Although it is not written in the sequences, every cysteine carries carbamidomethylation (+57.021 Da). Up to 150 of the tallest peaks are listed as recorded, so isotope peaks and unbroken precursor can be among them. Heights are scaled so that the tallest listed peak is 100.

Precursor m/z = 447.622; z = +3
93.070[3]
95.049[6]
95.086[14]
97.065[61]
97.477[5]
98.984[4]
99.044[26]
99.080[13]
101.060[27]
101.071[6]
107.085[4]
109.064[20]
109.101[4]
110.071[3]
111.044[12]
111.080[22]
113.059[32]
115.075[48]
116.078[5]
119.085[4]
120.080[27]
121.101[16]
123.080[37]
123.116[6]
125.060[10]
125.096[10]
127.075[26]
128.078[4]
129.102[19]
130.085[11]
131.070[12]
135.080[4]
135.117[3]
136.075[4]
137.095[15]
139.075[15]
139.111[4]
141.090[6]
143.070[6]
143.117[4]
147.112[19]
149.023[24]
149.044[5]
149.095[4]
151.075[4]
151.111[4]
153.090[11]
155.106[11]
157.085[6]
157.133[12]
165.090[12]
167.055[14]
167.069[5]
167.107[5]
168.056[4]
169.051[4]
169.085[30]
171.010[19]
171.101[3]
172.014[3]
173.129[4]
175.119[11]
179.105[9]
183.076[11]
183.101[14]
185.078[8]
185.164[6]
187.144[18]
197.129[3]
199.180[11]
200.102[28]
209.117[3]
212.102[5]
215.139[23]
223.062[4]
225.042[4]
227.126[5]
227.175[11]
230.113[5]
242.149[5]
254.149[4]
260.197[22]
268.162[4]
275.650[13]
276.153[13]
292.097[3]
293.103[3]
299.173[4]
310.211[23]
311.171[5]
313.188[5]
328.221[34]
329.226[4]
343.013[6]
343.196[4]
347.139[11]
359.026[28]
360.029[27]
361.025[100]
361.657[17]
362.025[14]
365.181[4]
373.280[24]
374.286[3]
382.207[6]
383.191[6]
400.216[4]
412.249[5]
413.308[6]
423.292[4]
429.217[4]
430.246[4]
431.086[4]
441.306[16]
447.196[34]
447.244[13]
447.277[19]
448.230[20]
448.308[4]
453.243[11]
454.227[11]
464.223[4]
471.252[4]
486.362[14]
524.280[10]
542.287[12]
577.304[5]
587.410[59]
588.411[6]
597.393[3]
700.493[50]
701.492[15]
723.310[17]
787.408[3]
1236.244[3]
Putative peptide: AQLSAAVLTLLIK
ID confidence: 0.99
Other contenders: -
Chemical formula: C62H113N15O17
Theoretical neutral mass: 1339.8439 Da
Matched intensity: 28%
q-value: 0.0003
Protein's organism: Mus musculus
Order taken from the database: A1-Q2
Fragment annotation: y5 (587.41); y6 (700.49); internal LTL (328.22); b2 (200.10); y3 (373.28); internal LTL-H2O (310.21); y2 (260.20); y1 (147.11); y1-H2O (129.10); y3 2+ (187.14); internal LTLL (441.31); y6 13C (701.49); y4 (486.36); b6 (542.29); b5-H2O (453.24); b5-NH3 (454.23); b2-NH3 (183.08); y1-NH3 (130.09); b6-H2O (524.28); b4-H2O (382.21); b4-NH3 (383.19); y5 13C (588.41); Imm-Q (101.07); internal SAA (230.11); internal SAA-H2O (212.10); internal AAV (242.15); b3 (313.19); internal LTL 13C (329.23); internal LSAA (343.20); b5 (471.25); b4 (400.22); y3 13C (374.29)

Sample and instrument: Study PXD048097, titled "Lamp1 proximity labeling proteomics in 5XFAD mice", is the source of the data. Species: Mus musculus. Sample details: treatment: proximity labeling with Lamp1 bait. Peptides were produced with trypsin as the protease. Fragmentation by HCD; spectra measured on Q Exactive.